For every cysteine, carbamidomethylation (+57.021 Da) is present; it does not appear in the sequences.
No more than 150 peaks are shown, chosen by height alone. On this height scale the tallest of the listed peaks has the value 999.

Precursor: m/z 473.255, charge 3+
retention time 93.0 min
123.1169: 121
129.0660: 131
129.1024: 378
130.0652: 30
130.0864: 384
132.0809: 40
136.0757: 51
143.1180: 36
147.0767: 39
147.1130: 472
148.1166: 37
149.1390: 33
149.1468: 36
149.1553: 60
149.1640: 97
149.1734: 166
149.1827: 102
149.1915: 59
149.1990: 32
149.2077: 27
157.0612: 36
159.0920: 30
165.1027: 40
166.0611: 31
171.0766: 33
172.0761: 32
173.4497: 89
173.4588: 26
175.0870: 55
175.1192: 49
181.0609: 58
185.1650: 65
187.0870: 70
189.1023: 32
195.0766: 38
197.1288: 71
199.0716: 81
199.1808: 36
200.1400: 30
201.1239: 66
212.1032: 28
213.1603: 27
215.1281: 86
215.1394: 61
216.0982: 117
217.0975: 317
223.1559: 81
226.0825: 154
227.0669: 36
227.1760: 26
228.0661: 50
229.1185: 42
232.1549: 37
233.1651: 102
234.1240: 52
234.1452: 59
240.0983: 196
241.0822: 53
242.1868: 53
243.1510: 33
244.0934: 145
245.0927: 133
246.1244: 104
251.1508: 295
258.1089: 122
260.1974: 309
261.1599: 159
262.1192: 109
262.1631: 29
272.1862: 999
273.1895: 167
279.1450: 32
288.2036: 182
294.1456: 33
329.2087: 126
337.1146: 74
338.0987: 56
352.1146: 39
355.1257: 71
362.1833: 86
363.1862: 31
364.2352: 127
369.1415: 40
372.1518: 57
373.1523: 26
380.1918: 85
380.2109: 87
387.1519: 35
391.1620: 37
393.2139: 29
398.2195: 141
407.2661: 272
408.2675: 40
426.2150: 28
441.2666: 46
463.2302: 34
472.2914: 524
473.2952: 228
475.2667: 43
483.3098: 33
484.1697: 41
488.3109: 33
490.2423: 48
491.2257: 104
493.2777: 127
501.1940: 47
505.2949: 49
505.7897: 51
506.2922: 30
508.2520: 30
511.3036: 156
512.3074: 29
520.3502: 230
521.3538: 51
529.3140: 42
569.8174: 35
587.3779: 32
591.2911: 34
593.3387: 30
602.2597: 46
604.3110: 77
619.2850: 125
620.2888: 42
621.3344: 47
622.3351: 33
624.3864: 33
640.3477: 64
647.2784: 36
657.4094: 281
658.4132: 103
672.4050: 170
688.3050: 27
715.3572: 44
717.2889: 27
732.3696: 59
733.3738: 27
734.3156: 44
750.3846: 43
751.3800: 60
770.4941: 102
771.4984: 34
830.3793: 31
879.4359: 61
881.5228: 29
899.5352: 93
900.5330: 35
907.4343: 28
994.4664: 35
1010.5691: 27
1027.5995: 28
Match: FNEQEIHLFLK, 0.99
Calculated monoisotopic mass: 1416.7402 Da; Explained intensity: 35%; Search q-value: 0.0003; From protein: Acetyltransferase, GNAT family (HMPREF0397_0192, D5RAF7); Location: 139-149
Ion assignments: 129.10 = y1-H2O, 130.09 = y1-NH3, 147.11 = y1, 148.12 = y1 isotope, 234.12 = a2, 242.19 = y2-H2O, 245.09 = b2-NH3, 260.20 = y2, 262.12 = b2, 329.21 = y5++, 362.18 = int(EIH-H2O), 363.19 = int(EIH-H2O) isotope, 364.24 = int(IHL), 369.14 = int(EQE-H2O), 372.15 = int(NEQ), 373.15 = int(NEQ) isotope, 380.19 = int(EIH), 387.15 = int(EQE), 391.16 = b3, 398.22 = int(HLF), 407.27 = y3, 408.27 = y3 isotope, 441.27 = y7-H2O++, 493.28 = int(EIHL), 501.19 = int(NEQE), 505.29 = y8-H2O++, 505.79 = y8-NH3++, 506.29 = y8-NH3++ isotope, 508.25 = int(QEIH), 511.30 = int(IHLF), 512.31 = int(IHLF) isotope, 520.35 = y4, 521.35 = y4 isotope, 569.82 = y9-H2O++, 657.41 = y5, 658.41 = y5 isotope, 770.49 = y6, 771.50 = y6 isotope, 881.52 = y7-H2O, 899.54 = y7, 900.53 = y7 isotope, 994.47 = b8-NH3, 1010.57 = y8-NH3, 1027.60 = y8

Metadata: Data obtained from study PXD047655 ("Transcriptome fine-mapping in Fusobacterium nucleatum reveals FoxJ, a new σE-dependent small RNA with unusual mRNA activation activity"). The sample was obtained from Fusobacterium nucleatum subsp. nucleatum ATCC 23726. Sample details: strain: ATCC 23726; material: cells; genome: NZ_CP028109.1. Digestion protease: trypsin. Note that the data were acquired on Orbitrap Fusion with HCD fragmentation.